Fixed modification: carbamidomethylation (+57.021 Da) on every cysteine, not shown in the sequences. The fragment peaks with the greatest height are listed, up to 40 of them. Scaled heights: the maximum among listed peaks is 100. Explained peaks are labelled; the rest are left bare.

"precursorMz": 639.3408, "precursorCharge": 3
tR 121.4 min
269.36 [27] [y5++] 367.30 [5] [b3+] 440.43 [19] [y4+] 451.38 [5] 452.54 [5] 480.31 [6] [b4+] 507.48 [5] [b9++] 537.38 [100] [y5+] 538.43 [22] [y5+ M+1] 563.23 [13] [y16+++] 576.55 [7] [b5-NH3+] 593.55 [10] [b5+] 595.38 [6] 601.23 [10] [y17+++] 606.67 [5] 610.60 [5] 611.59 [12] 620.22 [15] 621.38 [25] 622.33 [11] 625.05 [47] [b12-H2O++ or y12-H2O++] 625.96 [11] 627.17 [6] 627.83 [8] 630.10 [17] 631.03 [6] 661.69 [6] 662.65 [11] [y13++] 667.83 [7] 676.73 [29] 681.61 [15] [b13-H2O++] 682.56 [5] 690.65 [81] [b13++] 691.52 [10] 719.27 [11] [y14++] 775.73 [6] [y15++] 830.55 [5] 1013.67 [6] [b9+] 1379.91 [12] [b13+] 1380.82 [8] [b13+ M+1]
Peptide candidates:
* DNHLLGTFDLT[Dehydrated]GIPPAPR	0.30
* other	0.70

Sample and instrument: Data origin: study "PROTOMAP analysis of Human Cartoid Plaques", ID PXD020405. The sample material stems from Homo sapiens. Sample conditions: material: carotid atherosclerotic plaque tissue; clinical group: carotid atherosclerosis; method: SDS-PAGE in-gel tryptic digest, label-free LC-MS/MS; fraction: gel band 7. Digestion: trypsin. Peptide fragmentation: CID. Fragment masses are of low resolution, good to about 0.5 m/z.